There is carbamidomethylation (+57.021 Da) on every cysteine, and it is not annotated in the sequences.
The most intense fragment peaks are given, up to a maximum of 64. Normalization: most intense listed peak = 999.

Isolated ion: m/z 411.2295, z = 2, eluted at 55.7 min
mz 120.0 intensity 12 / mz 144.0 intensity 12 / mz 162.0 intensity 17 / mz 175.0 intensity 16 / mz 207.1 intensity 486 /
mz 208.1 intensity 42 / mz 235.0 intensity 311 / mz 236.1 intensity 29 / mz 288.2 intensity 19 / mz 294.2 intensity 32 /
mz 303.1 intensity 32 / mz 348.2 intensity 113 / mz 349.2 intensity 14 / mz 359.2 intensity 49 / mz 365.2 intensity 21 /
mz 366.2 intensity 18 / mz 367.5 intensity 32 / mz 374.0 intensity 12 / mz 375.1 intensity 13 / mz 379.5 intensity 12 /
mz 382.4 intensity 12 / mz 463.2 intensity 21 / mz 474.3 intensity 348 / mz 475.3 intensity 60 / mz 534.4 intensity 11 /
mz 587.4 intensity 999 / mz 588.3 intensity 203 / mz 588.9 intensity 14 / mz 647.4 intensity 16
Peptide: SFLDALR
Reliability: 99%
Lower-ranked matches: none close
Modifications: none
Molecular formula: C37H60N10O11
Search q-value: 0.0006
Species: Trypanosoma cruzi
Marked peaks: a2 (207.1); b2 (235.0); y2 (288.2); y5^2 (294.2); b3 (348.2); y3 (359.2); b4 (463.2); y4 (474.3); y4+i (475.3); y5 (587.4); y5+i (588.3)

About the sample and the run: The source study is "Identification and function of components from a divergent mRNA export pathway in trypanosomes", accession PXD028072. The sample derives from Trypanosoma cruzi Dm28c. Cleaved with trypsin. These spectra were measured on LTQ Orbitrap XL ETD. Fragment masses are of low resolution, good to about 0.5 m/z.